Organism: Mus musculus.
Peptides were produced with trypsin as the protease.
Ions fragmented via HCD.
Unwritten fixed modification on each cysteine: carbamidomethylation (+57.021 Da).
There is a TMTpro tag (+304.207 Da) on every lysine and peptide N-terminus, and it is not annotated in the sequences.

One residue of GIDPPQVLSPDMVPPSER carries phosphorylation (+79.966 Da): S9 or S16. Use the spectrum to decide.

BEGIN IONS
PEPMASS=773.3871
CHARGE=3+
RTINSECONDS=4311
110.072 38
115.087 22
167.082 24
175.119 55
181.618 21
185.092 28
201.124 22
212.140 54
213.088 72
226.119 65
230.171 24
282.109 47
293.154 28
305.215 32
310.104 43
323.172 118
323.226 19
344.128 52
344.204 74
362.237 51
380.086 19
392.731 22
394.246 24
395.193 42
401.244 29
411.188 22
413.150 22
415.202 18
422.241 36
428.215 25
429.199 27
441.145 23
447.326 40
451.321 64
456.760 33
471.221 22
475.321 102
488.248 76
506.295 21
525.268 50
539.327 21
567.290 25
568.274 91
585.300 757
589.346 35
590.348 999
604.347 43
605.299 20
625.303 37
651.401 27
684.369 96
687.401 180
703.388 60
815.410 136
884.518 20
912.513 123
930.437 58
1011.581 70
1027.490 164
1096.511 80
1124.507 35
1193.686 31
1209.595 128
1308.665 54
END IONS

S9 carries the modification: GIDPPQVLS[Phospho]PDMVPPSER. On the basis of y5 at 585.300, y7 at 815.410 and y9 at 1027.490, the site that fits is S9, not S16.

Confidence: 0.99
Matched peaks:
  175.119 y1
  488.248 y4
  585.300 y5
  293.154 y5²⁺
  684.369 y6
  815.410 y7
  930.437 y8
  1027.490 y9
  362.237 b1
  475.321 b2
  590.348 b3
  687.401 b4
  912.513 b6
  1011.581 b7
  471.221 y4-NH3
  567.290 y5-H2O
  568.274 y5-NH3
  1096.511 y10-H3PO4
  1209.595 y11-H3PO4
  605.299 y11-H3PO4²⁺
  1308.665 y12-H3PO4
  1193.686 b9-H3PO4
  447.326 a2
  884.518 a6
  167.082 int(PS-H2O)
  185.092 int(PS)
  213.088 int(DP)
  226.119 int(PQ)
  323.172 int(PPQ)
  344.128 int(PDM)
  380.086 int(S[Phospho]PD)
  411.188 int(PPSE)
  422.241 int(PPQV)
  305.215 cleaved tag